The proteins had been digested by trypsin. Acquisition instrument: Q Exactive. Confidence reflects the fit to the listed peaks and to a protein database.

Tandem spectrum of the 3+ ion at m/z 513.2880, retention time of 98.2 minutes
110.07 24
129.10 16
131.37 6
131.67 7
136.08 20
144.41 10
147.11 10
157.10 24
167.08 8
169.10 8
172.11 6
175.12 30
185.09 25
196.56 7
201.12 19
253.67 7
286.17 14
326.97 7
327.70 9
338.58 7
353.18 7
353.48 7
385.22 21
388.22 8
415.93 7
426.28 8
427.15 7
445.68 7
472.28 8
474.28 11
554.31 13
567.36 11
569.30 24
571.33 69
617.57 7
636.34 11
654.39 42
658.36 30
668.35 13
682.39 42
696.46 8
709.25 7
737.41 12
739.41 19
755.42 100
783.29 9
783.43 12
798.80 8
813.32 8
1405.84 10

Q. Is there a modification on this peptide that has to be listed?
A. The answer is no.

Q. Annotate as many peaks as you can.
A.
175.12 → y1 +R
474.28 → y3 +WL
571.33 → y4 +P
286.17 → y4^2
658.36 → y5 +S
755.42 → y6 +P
385.22 → b3 +DLR
569.30 → b5 +PS
682.39 → b6 +L
783.43 → b7 +T
554.31 → y4-17
737.41 → y6-18
201.12 → a2
654.39 → a6
157.10 → int(PS-28)
167.08 → int(PS-18)
185.09 → int(PS)

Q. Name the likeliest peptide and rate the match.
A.
#1 DLRPSLTPSPWLR, probability 0.99